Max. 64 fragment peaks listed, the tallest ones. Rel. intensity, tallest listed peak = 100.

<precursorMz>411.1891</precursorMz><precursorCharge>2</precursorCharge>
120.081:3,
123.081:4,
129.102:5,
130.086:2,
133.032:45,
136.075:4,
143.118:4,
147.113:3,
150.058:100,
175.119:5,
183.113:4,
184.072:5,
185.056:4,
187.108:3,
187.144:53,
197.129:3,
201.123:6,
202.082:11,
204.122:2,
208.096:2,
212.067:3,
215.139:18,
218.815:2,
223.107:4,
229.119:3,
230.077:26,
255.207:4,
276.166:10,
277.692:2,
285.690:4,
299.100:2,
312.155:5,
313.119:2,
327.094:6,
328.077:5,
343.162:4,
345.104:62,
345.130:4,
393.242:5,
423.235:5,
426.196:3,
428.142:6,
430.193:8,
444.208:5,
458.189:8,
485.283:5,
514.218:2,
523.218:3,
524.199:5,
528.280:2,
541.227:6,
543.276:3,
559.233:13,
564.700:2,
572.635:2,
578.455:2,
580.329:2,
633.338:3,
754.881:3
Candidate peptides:
1. VSDQLEM 60%
2. NDISEDK with an M+1 precursor 5%
Identified fragments (best match): 150.058 = y1; 187.108 = b2; 430.193 = b4; 444.208 = int. SDQL; 543.276 = b5

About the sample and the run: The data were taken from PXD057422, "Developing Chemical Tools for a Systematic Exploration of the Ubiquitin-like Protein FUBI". The sample under study is from Homo sapiens. Synthetic FUBI activity-based probes (FUBI-PA, FUBI-Dha) and an uncleavable triazole-linked Di-FUBI were used to pull down interacting enzymes from HEK293T cell lysates, with controls such as full-length FUBI, DMSO and apyrase ATP depletion. The sample: strain: HEK293T; material: cell lysate pulldown; extract: neutravidin affinity pulldown. The protein sample was treated with trypsin for digestion. Instrument: Orbitrap Exploris 480. Peaks come from MaxQuant's processed lists, in which most multiply charged fragments are given as 1+.